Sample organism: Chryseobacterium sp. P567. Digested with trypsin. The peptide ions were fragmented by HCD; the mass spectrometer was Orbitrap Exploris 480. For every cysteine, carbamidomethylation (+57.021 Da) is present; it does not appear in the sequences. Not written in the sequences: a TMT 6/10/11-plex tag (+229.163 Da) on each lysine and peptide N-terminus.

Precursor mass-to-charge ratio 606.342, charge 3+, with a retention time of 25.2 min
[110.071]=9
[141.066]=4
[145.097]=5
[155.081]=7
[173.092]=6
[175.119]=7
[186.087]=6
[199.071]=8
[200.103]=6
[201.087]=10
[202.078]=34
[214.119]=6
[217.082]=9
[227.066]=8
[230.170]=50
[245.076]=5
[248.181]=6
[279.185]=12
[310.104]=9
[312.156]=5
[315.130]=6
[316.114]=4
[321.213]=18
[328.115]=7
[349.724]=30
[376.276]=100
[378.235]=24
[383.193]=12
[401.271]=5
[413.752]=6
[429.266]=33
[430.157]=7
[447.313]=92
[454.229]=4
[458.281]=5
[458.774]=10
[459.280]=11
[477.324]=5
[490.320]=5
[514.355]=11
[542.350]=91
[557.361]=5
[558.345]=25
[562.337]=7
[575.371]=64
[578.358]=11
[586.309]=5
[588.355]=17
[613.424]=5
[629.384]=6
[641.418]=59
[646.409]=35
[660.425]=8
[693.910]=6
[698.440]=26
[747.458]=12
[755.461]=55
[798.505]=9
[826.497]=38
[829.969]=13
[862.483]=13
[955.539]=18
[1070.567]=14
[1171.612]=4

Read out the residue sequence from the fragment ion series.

For the precursor at m/z 606.342 in charge state 3+, the neutral mass is 1816.004 Da.

In the y series, reading runs from the C-terminus and begins at water plus a proton (19.018):
y1 376.276: +357.258 = K(+229.16)
y2 447.313: +71.037 = A
y3 575.371: +128.058 = Q
y4 646.409: +71.038 = A
y5 747.458: +101.049 = T
y6 862.483: +115.025 = D
Subtracting the last y ion from MH+: 954.53 = residues not identified by this step

b series read N-terminus first; origin at a proton (1.007):
b 429.266: +428.259 = a gap that fits A + Q, after taking off the terminal +229.16 (order open)
b 542.350: +113.084 = L/I
b 641.418: +99.068 = V
b 698.440: +57.022 = G
b 755.461: +57.021 = G
b 826.497: +71.036 = A
b 955.539: +129.042 = E
b 1070.567: +115.028 = D
b 1171.612: +101.045 = T

That gives <gap 428.259>LVGGAEDTAQAK; these steps do not settle the rest. L = Leu or Ile.

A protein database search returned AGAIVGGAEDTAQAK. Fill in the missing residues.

Gap 428.259 -> (tmt)-AGA (428.259)
Peptide mass: 1816.010 Da (calculated).

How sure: near certain
Fragment matches:
mz,ion
145.097,int TA-CO
155.081,int TA-H2O
173.092,int TA
186.087,int GGA
199.071,int DT-H2O
200.103,int AQ
201.087,int AE
214.119,int VGG
217.082,int DT
227.066,int ED-H2O
230.170,cleaved tag
245.076,int ED
315.130,int GGAE
316.114,int AED
376.276,y1+
401.271,a3+
429.266,b3+
447.313,y2+
514.355,a4+
542.350,b4+
557.361,y3-H2O+
558.345,y3-NH3+
575.371,y3+
613.424,a5+
629.384,y4-NH3+
641.418,b5+
646.409,y4+
698.440,b6+
747.458,y5+
755.461,b7+
798.505,a8+
826.497,b8+
862.483,y6+
955.539,b9+
1070.567,b10+
1171.612,b11+